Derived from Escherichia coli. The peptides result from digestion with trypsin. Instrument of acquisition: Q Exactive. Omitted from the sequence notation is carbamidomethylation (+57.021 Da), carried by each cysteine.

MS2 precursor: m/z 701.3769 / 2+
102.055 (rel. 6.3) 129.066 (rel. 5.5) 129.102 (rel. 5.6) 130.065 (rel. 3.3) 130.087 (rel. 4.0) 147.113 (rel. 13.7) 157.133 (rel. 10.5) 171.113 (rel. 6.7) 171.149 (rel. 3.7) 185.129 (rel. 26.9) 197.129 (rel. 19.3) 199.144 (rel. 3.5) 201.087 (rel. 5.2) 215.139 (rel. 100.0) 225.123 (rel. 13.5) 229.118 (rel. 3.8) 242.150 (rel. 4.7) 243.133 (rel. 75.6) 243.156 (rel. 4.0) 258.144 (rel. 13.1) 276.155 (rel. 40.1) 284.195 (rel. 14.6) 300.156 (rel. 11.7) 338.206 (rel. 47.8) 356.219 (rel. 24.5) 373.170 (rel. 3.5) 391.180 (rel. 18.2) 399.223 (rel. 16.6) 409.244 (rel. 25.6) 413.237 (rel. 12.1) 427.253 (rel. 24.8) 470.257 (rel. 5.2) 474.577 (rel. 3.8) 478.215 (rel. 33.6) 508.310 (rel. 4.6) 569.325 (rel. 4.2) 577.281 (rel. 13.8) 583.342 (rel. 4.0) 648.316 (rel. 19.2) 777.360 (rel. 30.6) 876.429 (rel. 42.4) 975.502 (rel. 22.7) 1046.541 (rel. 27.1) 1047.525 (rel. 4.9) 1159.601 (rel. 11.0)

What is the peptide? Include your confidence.
EILAVVEAVSN(+0.98)EK [0.99]

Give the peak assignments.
{"147.113": "y1", "276.155": "y2", "391.180": "y3", "478.215": "y4", "577.281": "y5", "648.316": "y6", "777.360": "y7", "876.429": "y8", "975.502": "y9", "1046.541": "y10", "1159.601": "y11", "243.133": "b2", "356.219": "b3", "427.253": "b4", "129.102": "y1-H2O", "130.087": "y1-NH3", "258.144": "y2-H2O", "373.170": "y3-H2O", "225.123": "b2-H2O", "338.206": "b3-H2O", "409.244": "b4-H2O", "508.310": "b5-H2O", "102.055": "a1", "215.139": "a2", "157.133": "internal LA-CO", "171.113": "internal AV", "171.149": "internal VV-CO", "185.129": "internal LA", "199.144": "internal VV", "201.087": "internal EA", "229.118": "internal VE", "284.195": "internal LAV", "300.156": "internal VEA", "399.223": "internal AVVE"}

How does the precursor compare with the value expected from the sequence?
A theoretical m/z of 701.3772 puts the error at -0.4 ppm.